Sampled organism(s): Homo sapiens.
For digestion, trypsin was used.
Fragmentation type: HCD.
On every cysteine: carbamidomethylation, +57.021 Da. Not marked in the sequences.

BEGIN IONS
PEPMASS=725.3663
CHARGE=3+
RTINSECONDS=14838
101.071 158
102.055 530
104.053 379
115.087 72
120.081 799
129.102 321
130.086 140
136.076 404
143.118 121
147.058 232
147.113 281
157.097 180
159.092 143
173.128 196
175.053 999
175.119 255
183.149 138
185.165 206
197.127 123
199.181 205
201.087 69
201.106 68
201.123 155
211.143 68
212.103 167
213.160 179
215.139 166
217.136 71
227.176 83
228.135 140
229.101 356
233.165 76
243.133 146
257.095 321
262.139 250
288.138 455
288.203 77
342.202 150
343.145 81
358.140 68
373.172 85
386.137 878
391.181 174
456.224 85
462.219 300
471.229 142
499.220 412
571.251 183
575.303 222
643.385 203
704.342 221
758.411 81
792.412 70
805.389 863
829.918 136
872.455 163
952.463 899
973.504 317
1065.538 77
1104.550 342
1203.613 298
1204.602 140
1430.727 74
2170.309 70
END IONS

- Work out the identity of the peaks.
  - 175.119: y1
- 288.203: y2
- 643.385: y6
- 758.411: y7
- 872.455: y8
- 973.504: y9
- 1104.550: y10
- 1203.613: y11
- 1430.727: y14
- 829.918: y16^2
- 175.053: b1
- 288.138: b2
- 147.058: a1
- 228.135: int GGI
- 342.202: int LLD
- 343.145: int PMGG
- 456.224: int PMGGI
- 104.053: immonium M

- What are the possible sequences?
  (carb)-MLLDPMGGIVMTNDGNAILR
Certainty: secure, 99%

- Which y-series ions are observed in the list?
  y1, y2, y6, y7, y8, y9, y10, y11, y14 and y16.

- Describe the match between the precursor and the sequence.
  The m/z should be 725.3637 in theory, so the error is +3.5 ppm.